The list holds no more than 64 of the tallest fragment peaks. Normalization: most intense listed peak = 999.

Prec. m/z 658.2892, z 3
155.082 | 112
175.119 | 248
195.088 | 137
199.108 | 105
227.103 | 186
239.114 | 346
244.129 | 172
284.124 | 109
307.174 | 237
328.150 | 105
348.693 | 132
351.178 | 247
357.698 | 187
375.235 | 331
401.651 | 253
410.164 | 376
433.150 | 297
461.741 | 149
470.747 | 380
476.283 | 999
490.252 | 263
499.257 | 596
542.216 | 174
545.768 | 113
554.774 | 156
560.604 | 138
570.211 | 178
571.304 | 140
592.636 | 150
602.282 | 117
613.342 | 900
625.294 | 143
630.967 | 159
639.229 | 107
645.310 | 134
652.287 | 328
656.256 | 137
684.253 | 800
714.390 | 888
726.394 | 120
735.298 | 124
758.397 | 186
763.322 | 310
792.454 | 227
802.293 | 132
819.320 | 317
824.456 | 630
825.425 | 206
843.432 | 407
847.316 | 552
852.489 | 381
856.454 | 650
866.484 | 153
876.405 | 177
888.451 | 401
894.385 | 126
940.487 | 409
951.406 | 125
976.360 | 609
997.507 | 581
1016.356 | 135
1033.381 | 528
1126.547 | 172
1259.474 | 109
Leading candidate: M(+15.99)EPQESEEGNVSAHGVLGS
Assignment confidence: 60%
Could also be: anything else [40%]
Matched peaks: {"461.741": "y10-H2O 2+", "470.747": "y10 2+", "490.252": "y11-H2O 2+", "499.257": "y11 2+", "554.774": "y12-H2O 2+", "652.287": "precursor-H2O 3+", "819.320": "a7", "847.316": "b7", "940.487": "y10", "976.360": "b8", "997.507": "y11", "1016.356": "b9-NH3", "1033.381": "b9", "1126.547": "y12"}

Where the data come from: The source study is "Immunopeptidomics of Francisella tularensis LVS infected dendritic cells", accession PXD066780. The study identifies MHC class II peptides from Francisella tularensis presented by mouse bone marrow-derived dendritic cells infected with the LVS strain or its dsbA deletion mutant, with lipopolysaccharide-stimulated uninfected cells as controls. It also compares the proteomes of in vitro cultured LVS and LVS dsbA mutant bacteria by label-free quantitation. These peptides were analyzed without prior protease digestion. Analysis was carried out on Q Exactive.